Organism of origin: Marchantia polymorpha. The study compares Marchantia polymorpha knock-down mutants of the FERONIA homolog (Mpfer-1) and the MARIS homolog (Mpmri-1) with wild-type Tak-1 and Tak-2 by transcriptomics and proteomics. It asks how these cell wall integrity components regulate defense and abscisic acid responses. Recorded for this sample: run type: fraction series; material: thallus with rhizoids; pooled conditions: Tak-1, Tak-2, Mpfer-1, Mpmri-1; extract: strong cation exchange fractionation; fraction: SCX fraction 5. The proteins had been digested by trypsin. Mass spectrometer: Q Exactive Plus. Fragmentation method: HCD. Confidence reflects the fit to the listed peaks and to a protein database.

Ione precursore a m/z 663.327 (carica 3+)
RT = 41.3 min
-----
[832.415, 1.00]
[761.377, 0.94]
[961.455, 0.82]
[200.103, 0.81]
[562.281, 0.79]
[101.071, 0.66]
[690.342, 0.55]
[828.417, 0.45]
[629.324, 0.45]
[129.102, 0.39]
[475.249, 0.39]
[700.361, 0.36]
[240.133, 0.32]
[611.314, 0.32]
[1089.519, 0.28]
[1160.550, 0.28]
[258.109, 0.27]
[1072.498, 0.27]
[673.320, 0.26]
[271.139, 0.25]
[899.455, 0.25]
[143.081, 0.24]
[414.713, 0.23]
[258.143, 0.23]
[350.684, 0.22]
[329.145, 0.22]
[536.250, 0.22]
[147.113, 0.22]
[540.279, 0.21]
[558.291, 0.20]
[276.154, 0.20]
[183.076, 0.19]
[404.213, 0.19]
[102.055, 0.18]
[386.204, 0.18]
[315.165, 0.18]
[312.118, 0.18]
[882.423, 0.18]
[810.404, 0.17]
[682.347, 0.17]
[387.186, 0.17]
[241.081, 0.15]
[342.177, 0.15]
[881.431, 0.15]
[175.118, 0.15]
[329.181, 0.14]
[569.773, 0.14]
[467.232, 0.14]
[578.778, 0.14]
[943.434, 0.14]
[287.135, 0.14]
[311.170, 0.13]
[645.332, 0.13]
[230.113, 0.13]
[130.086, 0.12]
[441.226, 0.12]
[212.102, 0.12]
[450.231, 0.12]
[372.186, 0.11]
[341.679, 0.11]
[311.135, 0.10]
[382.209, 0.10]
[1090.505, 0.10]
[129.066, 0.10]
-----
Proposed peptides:
* EKASAAAAQAQEAAQSAQEK	0.99
Mods: none; Elemental formula: C80H134N26O33; Monoisotopic mass: 1986.9607 Da; Share of listed intensity explained: 89%; Backbone bonds with an ion: 16 of 19; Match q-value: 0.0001; Protein match: Uncharacterized protein (AXG93_773s1690, A0A176WA71); Species: Marchantia polymorpha; Neutral mass: 1986.959 Da
Peak labels: y1 = 147.11, y2 = 276.15, y3 = 404.21, y4 = 475.25, y5 = 562.28, y6 = 690.34, y7 = 761.38, y8 = 832.42, y9 = 961.46, y10 = 1089.52, y11 = 1160.55, b2 = 258.14, b3 = 329.18, b6 = 558.29, b7 = 629.32, b7²⁺ = 315.17, b8 = 700.36, b8²⁺ = 350.68, b9 = 828.42, b9²⁺ = 414.71, b10 = 899.46, b10²⁺ = 450.23, b12²⁺ = 578.78, y1-H2O = 129.10, y1-NH3 = 130.09, y3-H2O = 386.20, y3-NH3 = 387.19, y6-NH3 = 673.32, y7-H2O²⁺ = 372.19, y10-H2O²⁺ = 536.25, b2-H2O = 240.13, b3-H2O = 311.17, b6-H2O = 540.28, b7-H2O = 611.31, b8-H2O = 682.35, b8-H2O²⁺ = 341.68, b9-H2O = 810.40, b10-NH3 = 882.42, b10-H2O²⁺ = 441.23, b12-H2O²⁺ = 569.77, a1 = 102.06, internal AA = 143.08, internal AQ = 200.10, internal ASA-H2O = 212.10, internal ASA = 230.11, internal QE = 258.11, internal AAQ = 271.14, internal AQS = 287.14, internal AQE-H2O = 311.14, internal AQE = 329.15, internal AAAQ = 342.18, imm. Q = 101.07